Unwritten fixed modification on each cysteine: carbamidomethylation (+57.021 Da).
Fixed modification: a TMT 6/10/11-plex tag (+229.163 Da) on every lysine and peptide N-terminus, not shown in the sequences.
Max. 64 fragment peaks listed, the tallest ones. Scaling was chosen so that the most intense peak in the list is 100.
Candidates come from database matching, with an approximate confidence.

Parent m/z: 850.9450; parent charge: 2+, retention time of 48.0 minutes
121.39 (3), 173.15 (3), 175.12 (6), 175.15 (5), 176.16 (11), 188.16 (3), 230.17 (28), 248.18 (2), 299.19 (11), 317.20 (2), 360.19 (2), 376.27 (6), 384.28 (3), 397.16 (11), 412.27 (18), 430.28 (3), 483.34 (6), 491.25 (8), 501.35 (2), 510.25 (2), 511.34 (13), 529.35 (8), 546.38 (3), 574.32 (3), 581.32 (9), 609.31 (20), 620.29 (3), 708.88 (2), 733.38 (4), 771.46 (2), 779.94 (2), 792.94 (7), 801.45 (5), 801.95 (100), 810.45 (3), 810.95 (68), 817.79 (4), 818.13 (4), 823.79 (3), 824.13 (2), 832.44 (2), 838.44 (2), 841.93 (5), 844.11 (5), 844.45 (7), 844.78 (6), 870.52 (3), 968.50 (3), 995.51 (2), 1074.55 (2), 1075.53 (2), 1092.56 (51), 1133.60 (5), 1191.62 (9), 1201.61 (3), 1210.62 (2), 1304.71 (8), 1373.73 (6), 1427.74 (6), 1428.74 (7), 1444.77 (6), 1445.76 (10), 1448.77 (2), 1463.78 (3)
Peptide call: S[+79.9663]LVPYVIEQTSR
Match probability: 99%
Mods: phosphorylation on S1
Elemental formula: C70[13C]4H123N17[15N]O25P
Mass error: +0.3 ppm
Matched intensity: 57%
Bond coverage: 9 of 11
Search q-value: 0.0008
Precursor neutral mass: 1699.875 Da
Residues whose order the peaks leave open: Q9-S11
Peaks accounted for: 175.12 [y1+] | 491.25 [y4+] | 620.29 [y5+] | 733.38 [y6+] | 832.44 [y7+] | 995.51 [y8+] | 1092.56 [y9+] | 1191.62 [y10+] | 1304.71 [y11+] | 397.16 [b1+] | 510.25 [b2+] | 609.31 [b3+] | 968.50 [b6+] | 1210.62 [b8+] | 1074.55 [y9-H2O+] | 1075.53 [y9-NH3+] | 412.27 [b2-H3PO4+] | 511.34 [b3-H3PO4+] | 771.46 [b5-H3PO4+] | 870.52 [b6-H3PO4+] | 581.32 [a3+] | 801.95 [prec-H3PO4++] | 841.93 [prec-H2O++] | 360.19 [int(VPY)] | 230.17 [whole tag]

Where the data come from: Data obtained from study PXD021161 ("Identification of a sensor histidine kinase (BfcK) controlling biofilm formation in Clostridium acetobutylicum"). Species of origin: Clostridium acetobutylicum. Conditions of this sample: medium: P2 fermentation medium. Proteolytic enzyme: trypsin. These are HCD spectra acquired on Q Exactive.